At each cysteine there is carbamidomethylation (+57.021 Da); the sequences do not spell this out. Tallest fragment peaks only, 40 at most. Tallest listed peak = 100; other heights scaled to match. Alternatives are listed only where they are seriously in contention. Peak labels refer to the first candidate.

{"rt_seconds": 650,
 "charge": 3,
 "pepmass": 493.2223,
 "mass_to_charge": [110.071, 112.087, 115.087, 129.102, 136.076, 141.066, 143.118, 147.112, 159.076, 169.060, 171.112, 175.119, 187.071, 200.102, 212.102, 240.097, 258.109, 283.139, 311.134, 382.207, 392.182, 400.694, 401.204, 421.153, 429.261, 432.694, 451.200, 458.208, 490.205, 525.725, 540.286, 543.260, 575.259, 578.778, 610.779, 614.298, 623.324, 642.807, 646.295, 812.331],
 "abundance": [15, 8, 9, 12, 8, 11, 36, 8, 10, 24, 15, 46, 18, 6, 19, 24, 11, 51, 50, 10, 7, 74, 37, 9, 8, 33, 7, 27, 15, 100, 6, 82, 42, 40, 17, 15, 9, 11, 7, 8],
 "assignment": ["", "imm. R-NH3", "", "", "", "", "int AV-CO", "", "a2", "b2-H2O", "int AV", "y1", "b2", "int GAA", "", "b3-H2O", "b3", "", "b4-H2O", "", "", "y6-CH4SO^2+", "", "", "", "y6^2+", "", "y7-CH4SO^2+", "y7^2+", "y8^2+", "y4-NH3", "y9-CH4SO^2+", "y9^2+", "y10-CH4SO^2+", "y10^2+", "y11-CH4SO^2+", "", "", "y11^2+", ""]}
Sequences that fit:
1. EGAAVADCM[Oxidation]RPER (0.99)
Modifications: oxidation on M9
Elemental formula: C57H96N20O22S2
Calculated monoisotopic mass: 1476.6449 Da
Precursor mass error: +0.1 ppm
Share of listed intensity explained: 75%
Bonds covered: 7 of 12

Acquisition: The proteins were cleaved with trypsin. Data were collected with HCD fragmentation on Q Exactive.